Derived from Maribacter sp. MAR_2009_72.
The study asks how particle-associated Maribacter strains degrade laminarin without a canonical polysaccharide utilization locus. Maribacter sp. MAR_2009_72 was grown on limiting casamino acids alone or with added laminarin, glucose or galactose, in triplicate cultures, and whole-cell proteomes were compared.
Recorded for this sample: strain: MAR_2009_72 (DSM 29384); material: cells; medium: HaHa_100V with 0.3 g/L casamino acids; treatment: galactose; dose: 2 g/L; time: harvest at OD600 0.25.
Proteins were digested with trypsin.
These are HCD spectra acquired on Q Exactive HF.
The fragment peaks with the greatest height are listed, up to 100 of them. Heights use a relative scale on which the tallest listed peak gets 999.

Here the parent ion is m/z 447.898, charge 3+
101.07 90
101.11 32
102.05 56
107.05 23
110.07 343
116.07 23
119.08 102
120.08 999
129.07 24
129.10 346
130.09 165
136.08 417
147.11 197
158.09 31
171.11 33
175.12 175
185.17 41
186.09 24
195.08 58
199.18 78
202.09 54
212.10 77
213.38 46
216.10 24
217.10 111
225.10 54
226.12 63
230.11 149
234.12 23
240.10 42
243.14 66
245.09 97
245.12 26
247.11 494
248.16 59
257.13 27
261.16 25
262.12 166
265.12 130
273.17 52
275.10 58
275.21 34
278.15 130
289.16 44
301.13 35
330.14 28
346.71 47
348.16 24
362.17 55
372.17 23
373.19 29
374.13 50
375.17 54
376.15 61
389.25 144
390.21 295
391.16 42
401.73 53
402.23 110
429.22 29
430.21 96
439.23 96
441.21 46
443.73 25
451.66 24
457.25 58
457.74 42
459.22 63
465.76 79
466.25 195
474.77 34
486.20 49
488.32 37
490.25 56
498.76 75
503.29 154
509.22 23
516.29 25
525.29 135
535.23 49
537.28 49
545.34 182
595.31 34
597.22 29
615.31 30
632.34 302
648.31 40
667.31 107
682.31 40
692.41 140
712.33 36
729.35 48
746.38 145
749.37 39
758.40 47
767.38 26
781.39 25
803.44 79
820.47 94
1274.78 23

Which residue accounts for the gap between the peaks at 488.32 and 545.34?
Between the peaks lies a gap of 57.02, matching glycine (G), for which the residue mass is 57.02.

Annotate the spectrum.
147.11 -> y1, 275.21 -> y2, 389.25 -> y3, 488.32 -> y4, 545.34 -> y5, 273.17 -> y5^2, 692.41 -> y6, 346.71 -> y6^2, 820.47 -> y7, 474.77 -> y8^2, 525.29 -> y9^2, 129.10 -> y1-18, 130.09 -> y1-17, 803.44 -> y7-17, 402.23 -> y7-17^2, 466.25 -> y8-17^2, 516.29 -> y9-18^2, 275.10 -> b2-18, 376.15 -> b3-18, 102.05 -> a1, 265.12 -> a2, 101.07 -> imm Q, 101.11 -> imm K, 120.08 -> imm F, 136.08 -> imm Y

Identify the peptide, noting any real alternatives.
EYTQQFGVNKK (0.99)

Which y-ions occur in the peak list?
y1, y2, y3, y4, y5, y6, y7, y8 and y9.

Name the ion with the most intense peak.
Ion: imm F. m/z: 120.08. Corresponds to the immonium ion of phenylalanine.

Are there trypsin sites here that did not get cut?
1 skipped, after K10.